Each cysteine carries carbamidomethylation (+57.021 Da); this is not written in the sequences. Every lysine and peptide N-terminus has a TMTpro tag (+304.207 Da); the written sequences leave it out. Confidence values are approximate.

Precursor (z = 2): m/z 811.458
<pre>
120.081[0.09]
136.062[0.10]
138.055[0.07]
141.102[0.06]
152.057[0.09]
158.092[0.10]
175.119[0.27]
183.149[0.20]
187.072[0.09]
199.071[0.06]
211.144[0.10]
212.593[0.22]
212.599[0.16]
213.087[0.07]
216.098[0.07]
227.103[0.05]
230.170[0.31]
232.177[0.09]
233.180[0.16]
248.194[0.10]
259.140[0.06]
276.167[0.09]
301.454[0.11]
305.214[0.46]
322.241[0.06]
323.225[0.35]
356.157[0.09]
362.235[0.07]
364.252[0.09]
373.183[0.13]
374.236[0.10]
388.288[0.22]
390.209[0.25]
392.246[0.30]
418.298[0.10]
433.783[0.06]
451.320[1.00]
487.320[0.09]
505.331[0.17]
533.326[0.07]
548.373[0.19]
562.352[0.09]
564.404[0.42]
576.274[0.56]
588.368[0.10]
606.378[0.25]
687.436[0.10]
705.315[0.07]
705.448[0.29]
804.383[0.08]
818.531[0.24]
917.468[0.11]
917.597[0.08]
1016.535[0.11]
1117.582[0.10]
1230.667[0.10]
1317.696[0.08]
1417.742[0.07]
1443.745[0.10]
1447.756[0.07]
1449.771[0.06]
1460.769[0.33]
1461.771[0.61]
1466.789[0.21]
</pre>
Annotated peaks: 175.119 (y1 +R) | 276.167 (y2 +T) | 390.209 (y3 +N) | 576.274 (y5 +GE) | 705.315 (y6 +E) | 917.468 (y8 +VL) | 1016.535 (y9 +V) | 1117.582 (y10 +T) | 1230.667 (y11 +I) | 392.246 (b1 +S) | 505.331 (b2 +I) | 606.378 (b3 +T) | 705.448 (b4 +V) | 917.597 (b6 +VL) | 158.092 (y1-NH3) | 259.140 (y2-NH3) | 373.183 (y3-NH3) | 487.320 (b2-H2O) | 588.368 (b3-H2O) | 687.436 (b4-H2O) | 364.252 (a1) | 305.214 (tag ion)
Possible peptides:
  SITVVLEGENTR (confidence 0.75)
  SITVLVEGENTR (confidence 0.20)
These differ by one swap of neighbours.
Precursor neutral mass: 1620.901 Da

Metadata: The sample analysed here came from Mus musculus. Sample details: run type: fraction series; material: leukemia cells from xenograft; health: CRLF2-rearranged Ph-like B-cell acute lymphoblastic leukemia; treatment: ruxolitinib in vivo; extract: TiO2 phosphopeptide enrichment; mixed channels: ruxolitinib 0, 3, 7, 28, 56 days in two xenograft models; fraction: 13. The digest was prepared with trypsin. Fragmentation was carried out by HCD, with Q Exactive HF as the instrument.